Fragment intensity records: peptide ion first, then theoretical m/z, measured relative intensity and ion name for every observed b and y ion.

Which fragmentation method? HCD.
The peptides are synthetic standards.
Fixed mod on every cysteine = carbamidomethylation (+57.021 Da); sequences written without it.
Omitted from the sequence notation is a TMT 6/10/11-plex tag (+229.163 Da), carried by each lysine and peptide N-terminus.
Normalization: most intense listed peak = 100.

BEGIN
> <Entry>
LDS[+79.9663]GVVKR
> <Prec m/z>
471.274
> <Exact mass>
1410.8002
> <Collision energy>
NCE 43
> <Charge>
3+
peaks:
m/z 175.119 y 100 ion y1
m/z 266.692 y 6 ion y2++
m/z 316.226 y 12 ion y3++
m/z 343.254 y 22 ion b1
m/z 365.760 y 2 ion y4++
m/z 394.271 y 14 ion y5++
m/z 458.281 y 31 ion b2
m/z 532.377 y 2 ion y2
m/z 631.445 y 3 ion y3
END

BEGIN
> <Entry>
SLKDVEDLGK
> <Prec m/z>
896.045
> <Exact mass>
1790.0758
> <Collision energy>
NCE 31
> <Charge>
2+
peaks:
m/z 317.202 y 9 ion b1
m/z 376.276 y 63 ion y1
m/z 430.286 y 12 ion b2
m/z 433.297 y 25 ion y2
m/z 546.381 y 100 ion y3
m/z 623.358 y 15 ion b7++
m/z 661.408 y 19 ion y4
m/z 679.900 y 3 ion b8++
m/z 681.406 y 5 ion y8++
m/z 708.411 y 18 ion b9++
m/z 737.948 y 10 ion y9++
m/z 787.544 y 16 ion b3
m/z 790.451 y 11 ion y5
m/z 889.519 y 52 ion y6
m/z 902.571 y 58 ion b4
m/z 1001.640 y 8 ion b5
m/z 1004.546 y 17 ion y7
m/z 1130.682 y 15 ion b6
m/z 1245.709 y 81 ion b7
m/z 1358.793 y 16 ion b8
m/z 1361.804 y 7 ion y8
m/z 1415.815 y 25 ion b9
m/z 1474.888 y 5 ion y9
END

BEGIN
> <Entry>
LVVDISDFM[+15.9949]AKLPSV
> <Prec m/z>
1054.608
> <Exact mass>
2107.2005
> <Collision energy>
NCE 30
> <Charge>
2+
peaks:
m/z 205.118 y 1 ion y2
m/z 302.171 y 13 ion y3
m/z 343.254 y 52 ion b1
m/z 415.255 y 7 ion y4
m/z 442.323 y 55 ion b2
m/z 541.391 y 33 ion b3
m/z 656.418 y 80 ion b4
m/z 769.502 y 24 ion b5
m/z 772.513 y 14 ion y5
m/z 843.550 y 13 ion y6
m/z 847.484 y 65 ion b11++
m/z 856.534 y 9 ion b6
m/z 904.026 y 100 ion b12++
m/z 952.552 y 3 ion b13++
m/z 971.561 y 32 ion b7
m/z 990.586 y 3 ion y7
m/z 996.068 y 7 ion b14++
m/z 1118.630 y 8 ion b8
m/z 1137.654 y 6 ion y8
m/z 1252.681 y 4 ion y9
m/z 1265.665 y 3 ion b9
m/z 1336.702 y 2 ion b10
m/z 1339.713 y 7 ion y10
m/z 1452.797 y 5 ion y11
m/z 1567.824 y 4 ion y12
m/z 1666.892 y 2 ion y13
m/z 1693.960 y 1 ion b11
m/z 1765.961 y 1 ion y14
END

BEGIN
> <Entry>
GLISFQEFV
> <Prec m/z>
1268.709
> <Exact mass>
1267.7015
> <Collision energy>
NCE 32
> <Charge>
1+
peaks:
m/z 265.155 y 2 ion y2
m/z 287.192 y 21 ion b1
m/z 400.276 y 94 ion b2
m/z 513.360 y 100 ion b3
m/z 600.392 y 91 ion b4
m/z 747.460 y 49 ion b5
m/z 875.519 y 68 ion b6
m/z 1004.561 y 75 ion b7
m/z 1151.630 y 26 ion b8
END

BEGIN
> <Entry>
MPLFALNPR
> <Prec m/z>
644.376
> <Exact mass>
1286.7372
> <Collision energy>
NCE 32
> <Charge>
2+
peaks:
m/z 175.119 y 4 ion y1
m/z 272.172 y 14 ion y2
m/z 361.211 y 98 ion b1
m/z 386.215 y 3 ion y3
m/z 458.263 y 2 ion b2
m/z 464.274 y 3 ion y8++
m/z 499.299 y 3 ion y4
m/z 570.336 y 6 ion y5
m/z 571.348 y 9 ion b3
m/z 717.404 y 8 ion y6
m/z 718.416 y 11 ion b4
m/z 789.453 y 16 ion b5
m/z 830.488 y 4 ion y7
m/z 902.537 y 11 ion b6
m/z 927.541 y 100 ion y8
m/z 1016.580 y 15 ion b7
END